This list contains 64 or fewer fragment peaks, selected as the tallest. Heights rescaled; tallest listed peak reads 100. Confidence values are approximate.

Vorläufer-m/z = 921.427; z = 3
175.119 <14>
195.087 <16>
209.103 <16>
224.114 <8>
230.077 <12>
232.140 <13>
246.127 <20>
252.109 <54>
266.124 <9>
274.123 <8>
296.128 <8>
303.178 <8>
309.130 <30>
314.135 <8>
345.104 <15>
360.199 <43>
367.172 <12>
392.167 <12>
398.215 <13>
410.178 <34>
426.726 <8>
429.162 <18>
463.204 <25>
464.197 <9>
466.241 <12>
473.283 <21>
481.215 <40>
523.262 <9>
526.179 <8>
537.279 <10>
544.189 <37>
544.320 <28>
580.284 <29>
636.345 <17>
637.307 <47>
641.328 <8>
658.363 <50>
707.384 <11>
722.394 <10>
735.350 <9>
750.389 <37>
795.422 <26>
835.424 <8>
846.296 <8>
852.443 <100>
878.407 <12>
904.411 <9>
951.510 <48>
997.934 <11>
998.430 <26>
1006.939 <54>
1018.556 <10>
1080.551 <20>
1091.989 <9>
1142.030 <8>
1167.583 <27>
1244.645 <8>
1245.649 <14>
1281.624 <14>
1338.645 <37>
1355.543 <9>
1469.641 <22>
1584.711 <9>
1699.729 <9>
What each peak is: y1 (175.12) | HG internal (195.09) | a2 (224.11) | y2 (232.14) | b2 (252.11) | y3 (303.18) | b3 (309.13) | PSE internal (314.14) | y4 (360.20) | HGTA internal (367.17) | b4-H2O (392.17) | y8 2+ (398.22) | b4 (410.18) | y9 2+ (426.73) | PSED internal (429.16) | b5-H2O (463.20) | y5 (473.28) | b5 (481.22) | PSEDD internal (544.19) | y6 (544.32) | b6 (580.28) | b7 (637.31) | y7 (658.36) | a8 (722.39) | y15 2+ (735.35) | b8 (750.39) | y8 (795.42) | y9-NH3 (835.42) | y9 (852.44) | y10 (951.51) | y20-H2O 2+ (997.93) | y20-NH3 2+ (998.43) | y20 2+ (1006.94) | y11 (1080.55) | y22 2+ (1091.99) | y12 (1167.58) | y13 (1281.62) | y14 (1338.65) | y16 (1584.71) | y17 (1699.73)
Sequence: [Carbamyl]-AHGTAVGLPSEDDMGNSEVGHNALGAGR
Match probability: 90%
Mods: carbamylation on the N-terminus
Calculated monoisotopic mass: 2761.2474 Da
Backbone bonds with an ion: 24 of 27
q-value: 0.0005
Order taken from the database: A1-H2, P9-E11

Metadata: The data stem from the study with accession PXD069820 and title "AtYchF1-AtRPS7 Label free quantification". Sample source (organism): Arabidopsis thaliana. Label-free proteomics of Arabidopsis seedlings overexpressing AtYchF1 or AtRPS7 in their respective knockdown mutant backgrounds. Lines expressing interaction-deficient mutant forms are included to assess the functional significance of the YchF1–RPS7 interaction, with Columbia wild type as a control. Experimental condition: material: whole seedlings; time: 11 days old. Protease for the digest: trypsin. Acquired on Orbitrap Fusion Lumos with HCD.